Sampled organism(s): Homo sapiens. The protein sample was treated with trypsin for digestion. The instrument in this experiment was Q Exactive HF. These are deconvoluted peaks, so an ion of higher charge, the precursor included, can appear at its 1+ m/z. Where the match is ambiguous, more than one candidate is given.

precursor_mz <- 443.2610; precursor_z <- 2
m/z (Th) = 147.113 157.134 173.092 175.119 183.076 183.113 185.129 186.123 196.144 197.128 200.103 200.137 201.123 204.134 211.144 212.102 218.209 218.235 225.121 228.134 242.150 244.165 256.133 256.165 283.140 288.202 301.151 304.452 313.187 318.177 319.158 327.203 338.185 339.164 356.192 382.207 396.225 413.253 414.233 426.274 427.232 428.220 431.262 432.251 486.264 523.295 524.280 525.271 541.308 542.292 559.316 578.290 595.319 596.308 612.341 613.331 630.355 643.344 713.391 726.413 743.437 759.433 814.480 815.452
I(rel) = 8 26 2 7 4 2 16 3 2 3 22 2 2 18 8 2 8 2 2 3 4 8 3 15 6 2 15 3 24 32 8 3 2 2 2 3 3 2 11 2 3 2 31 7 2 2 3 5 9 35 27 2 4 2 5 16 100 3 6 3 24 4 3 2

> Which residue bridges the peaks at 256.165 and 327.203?
A residue mass of 71.037, that of alanine (A), matches the observed gap of 71.038.

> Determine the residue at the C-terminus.
Lysine (K).

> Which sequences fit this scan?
{"AAIAQLNGK": 0.99}

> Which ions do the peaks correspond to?
147.11 y1; 157.13 int AI-CO; 185.13 int AI; 186.12 y2-H2O; 200.10 int AQ; 204.13 y2; 228.13 int LN; 242.15 int QL; 256.17 b3; 301.15 y3-NH3; 313.19 int IAQ; 318.18 y3; 327.20 b4; 356.19 int QLN; 413.25 y4-H2O; 414.23 y4-NH3; 427.23 int AQLN; 431.26 y4; 542.29 y5-NH3; 559.32 y5; 613.33 y6-NH3; 630.36 y6; 726.41 y7-NH3; 743.44 y7; 814.48 y8

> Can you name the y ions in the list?
y1, y2, y3, y4, y5, y6, y7 and y8.

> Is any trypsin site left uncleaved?
No, none.

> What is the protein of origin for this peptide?
RNA-binding protein 14 (RBM14, Q96PK6), residues 127 to 135.